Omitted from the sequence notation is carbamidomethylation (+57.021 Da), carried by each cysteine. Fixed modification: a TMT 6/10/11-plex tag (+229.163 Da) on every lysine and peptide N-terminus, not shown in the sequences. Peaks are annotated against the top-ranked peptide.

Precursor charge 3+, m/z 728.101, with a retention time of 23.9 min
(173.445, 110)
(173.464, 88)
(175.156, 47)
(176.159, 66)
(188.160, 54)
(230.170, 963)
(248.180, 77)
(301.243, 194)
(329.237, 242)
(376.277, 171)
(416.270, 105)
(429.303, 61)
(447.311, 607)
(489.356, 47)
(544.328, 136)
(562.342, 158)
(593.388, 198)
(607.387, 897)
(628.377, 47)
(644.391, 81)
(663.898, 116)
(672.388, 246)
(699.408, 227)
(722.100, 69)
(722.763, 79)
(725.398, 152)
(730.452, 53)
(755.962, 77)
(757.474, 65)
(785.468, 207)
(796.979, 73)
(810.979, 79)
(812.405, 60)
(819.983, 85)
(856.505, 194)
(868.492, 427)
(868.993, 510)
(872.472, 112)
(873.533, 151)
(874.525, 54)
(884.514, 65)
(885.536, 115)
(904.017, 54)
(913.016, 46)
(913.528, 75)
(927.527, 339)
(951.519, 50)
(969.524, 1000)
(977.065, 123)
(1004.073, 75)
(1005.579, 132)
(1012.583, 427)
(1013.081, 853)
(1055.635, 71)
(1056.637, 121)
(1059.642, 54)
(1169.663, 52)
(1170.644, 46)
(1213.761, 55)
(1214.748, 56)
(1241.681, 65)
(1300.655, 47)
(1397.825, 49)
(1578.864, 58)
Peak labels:
376.277 → y1
447.311 → y2
562.342 → y3
725.398 → y4
872.472 → y5
969.524 → y6
663.898 → y7^2
1397.825 → y8
699.408 → y8^2
755.962 → y9^2
819.983 → y10^2
927.527 → y12^2
329.237 → b1
416.270 → b2
544.328 → b3
672.388 → b4
785.468 → b5
856.505 → b6
1213.761 → b7
607.387 → b7^2
810.979 → b10^2
868.492 → b11^2
904.017 → b12^2
429.303 → y2-H2O
951.519 → y6-H2O
301.243 → a1
644.391 → a4
757.474 → a5
722.100 → parent-H2O^3
230.170 → intact tag
868.993 → b11^2 isotope
Candidate: VSQQIAKPFYDAK
Chance of being right: 99%
Other candidates: none
PTMs: only the fixed ones
Chemical formula: C93[13C]12H167N20[15N]3O26
Theoretical neutral mass: 2181.2766 Da
Intensity explained: 68%
Cleavages seen: 12 of 12
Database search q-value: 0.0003
Protein: Hydroxymethylglutaryl-CoA synthase (HMGS, P54873)
Precursor neutral mass: 2181.281 Da
Residues whose order the peaks leave open: none

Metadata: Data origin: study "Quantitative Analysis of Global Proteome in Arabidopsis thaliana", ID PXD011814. The biological material was derived from Arabidopsis thaliana. The enzyme used for digestion was trypsin. For these measurements the instrument was Q Exactive and fragmentation was done by HCD.